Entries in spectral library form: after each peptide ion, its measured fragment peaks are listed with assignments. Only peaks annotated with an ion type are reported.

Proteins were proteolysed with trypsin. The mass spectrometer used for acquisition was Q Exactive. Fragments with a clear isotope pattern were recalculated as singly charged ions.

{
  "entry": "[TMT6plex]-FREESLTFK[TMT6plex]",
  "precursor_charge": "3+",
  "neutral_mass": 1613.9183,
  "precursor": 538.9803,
  "peaks": [[120.081, 260, "Imm-F"], [230.170, 936, "cleaved tag"], [267.174, 58, "b2²⁺"], [376.276, 999, "y1"], [377.238, 80, "b1"], [516.314, 88, "b2-NH3"], [523.345, 332, "y2"], [546.797, 45, "b7²⁺"], [624.392, 328, "y3"], [645.356, 140, "b3-NH3"], [737.476, 55, "y4"], [763.430, 211, "a4"], [774.399, 161, "b4-NH3"], [791.425, 155, "b4"], [824.508, 72, "y5"], [850.462, 157, "a5"], [861.430, 188, "b5-NH3"], [878.456, 117, "b5"], [963.547, 235, "a6"], [991.539, 63, "b6"], [1074.578, 90, "b7-H2O"], [1211.663, 86, "a8"], [1239.655, 43, "b8"], [1614.925, 553, "prec"]]
}
Confidence: high